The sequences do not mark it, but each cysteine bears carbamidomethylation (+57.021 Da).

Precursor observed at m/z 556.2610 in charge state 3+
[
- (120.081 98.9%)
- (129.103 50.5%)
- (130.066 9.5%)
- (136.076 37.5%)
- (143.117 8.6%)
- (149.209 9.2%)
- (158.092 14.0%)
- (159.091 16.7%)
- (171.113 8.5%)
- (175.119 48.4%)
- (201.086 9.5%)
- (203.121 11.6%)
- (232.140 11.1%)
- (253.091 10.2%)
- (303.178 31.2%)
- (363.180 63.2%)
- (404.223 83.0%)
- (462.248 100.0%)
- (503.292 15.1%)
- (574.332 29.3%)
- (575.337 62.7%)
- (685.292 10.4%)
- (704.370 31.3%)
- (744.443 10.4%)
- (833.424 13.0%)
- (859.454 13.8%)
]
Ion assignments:
  175.12 y1
  232.14 y2
  363.18 y3
  462.25 y4
  575.34 y5
  704.37 y6
  833.42 y7
  158.09 y1-NH3
  201.09 internal AE
  120.08 F immonium
Top candidate: LNEDGSFAEEIVMGR
Certainty: 99%
Theoretical neutral mass: 1665.7668 Da
Precursor mass error: -3.4 ppm
Matched intensity: 56%
Backbone bonds with an ion: 7 of 14
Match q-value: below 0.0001
Protein: DNA-directed RNA polymerase subunit beta (rpoB, Q8DS46)
Position in protein: 585-599
Organism: Streptococcus mutans
Measured neutral mass: 1665.761 Da
Stretches of unproven order: L1-A8

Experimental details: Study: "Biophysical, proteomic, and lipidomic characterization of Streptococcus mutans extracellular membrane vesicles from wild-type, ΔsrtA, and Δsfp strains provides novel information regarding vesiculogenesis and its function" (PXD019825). Sampled organism(s): Streptococcus mutans serotype C. Sample conditions: material: cytoplasmic membrane; medium: Terleckyj defined medium; genotype: sfp deletion. Digestion of the proteins employed trypsin. The mass spectrometer used for acquisition was Q Exactive HF.